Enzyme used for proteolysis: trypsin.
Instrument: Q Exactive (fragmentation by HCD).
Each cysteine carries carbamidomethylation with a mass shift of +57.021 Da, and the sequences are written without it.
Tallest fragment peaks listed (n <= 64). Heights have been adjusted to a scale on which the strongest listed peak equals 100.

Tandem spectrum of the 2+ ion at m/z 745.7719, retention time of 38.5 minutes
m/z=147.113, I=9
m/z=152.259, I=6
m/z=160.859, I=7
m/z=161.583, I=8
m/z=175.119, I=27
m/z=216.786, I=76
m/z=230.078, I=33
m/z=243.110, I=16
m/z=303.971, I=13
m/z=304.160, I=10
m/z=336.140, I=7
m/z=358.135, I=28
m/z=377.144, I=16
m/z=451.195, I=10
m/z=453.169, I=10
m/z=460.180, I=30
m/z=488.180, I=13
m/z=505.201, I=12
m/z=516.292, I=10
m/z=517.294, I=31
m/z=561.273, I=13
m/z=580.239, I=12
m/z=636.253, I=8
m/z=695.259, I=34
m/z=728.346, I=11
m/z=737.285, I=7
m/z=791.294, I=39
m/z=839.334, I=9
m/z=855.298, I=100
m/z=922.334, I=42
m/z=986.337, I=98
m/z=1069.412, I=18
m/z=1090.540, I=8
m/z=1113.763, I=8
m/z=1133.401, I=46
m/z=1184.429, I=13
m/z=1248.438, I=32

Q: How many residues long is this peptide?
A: Peptide length = 12 residues.

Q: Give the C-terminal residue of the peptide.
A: That is arginine (R).

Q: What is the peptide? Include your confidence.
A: GANDFMCDEM[Oxidation]ER (0.99)

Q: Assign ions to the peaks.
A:
y(1) 175.119
y(2) 304.160
y(3) 451.195
y(4) 580.239
y(5) 695.259
y(6) 855.298
y(7) 986.337
y(8) 1133.401
y(9) 1248.438
b(3) 243.110
b(4) 358.135
b(5) 505.201
b(6) 636.253
y(6)-CH4SO 791.294
y(7)-CH4SO 922.334
y(8)-CH4SO 1069.412
y(9)-CH4SO 1184.429
b(5)-NH3 488.180
ND internal 230.078
NDF internal 377.144

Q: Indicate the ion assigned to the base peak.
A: m/z 855.298 is assigned as y(6), that is, the last 6 residues (CDEMER), charge 1+.

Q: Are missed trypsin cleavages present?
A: Missed cleavages: none.

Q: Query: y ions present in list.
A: y1, y2, y3, y4, y5, y6, y7, y8 and y9.